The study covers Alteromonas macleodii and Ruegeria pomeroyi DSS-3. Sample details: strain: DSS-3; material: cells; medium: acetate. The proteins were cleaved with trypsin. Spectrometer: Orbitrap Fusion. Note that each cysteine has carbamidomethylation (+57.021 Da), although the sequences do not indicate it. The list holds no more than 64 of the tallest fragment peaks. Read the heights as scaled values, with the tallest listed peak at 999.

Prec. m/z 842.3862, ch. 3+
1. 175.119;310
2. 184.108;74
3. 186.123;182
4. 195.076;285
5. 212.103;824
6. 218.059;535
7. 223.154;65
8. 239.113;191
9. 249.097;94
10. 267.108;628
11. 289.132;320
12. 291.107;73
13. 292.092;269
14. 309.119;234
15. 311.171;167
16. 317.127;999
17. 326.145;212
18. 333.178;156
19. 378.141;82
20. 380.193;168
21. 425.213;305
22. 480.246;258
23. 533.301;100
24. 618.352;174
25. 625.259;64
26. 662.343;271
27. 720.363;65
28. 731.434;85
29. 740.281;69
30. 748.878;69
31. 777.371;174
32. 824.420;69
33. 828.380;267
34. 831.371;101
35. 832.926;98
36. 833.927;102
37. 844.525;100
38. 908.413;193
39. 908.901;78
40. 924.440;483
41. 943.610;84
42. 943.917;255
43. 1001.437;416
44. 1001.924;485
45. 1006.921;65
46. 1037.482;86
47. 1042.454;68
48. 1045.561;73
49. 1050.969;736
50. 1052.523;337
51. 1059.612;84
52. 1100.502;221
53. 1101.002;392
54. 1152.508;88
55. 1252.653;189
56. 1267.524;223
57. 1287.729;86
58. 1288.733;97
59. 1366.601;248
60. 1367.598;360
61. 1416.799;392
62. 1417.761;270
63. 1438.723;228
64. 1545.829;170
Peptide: NPNVVDACGCGESIKFDESLASR
Estimated probability: 0.99
Modified residues: only the fixed ones
Precursor mass error: +1.8 ppm
From protein: Iron-sulfur cluster assembly accessory protein (SPO2620, Q5LQ76)
Protein positions: 102-124
Organism: Ruegeria pomeroyi
Marked peaks: 175.119 y1, 184.108 a2, 195.076 b2-17, 212.103 b2, 309.119 b3-17, 311.171 int. PNV, 326.145 b3, 425.213 b4, 533.301 y5, 662.343 y6, 777.371 y7, 828.380 y15^2, 908.413 y16^2, 924.440 y8, 943.917 y17^2, 1001.437 y18^2, 1042.454 y19-17^2, 1050.969 y19^2, 1052.523 y9, 1100.502 y20^2, 1101.002 y20^2 13C, 1252.653 y11, 1438.723 y13
Another precursor seems to contribute: CGVVDDEGEEIFADK, 2+, precursor 841.86. Ions: 218.059 b2, 317.127 b3, 333.178 y3, 480.246 y4, 1037.482 y9, 1152.508 y10, 1267.524 y11, 1366.601 y12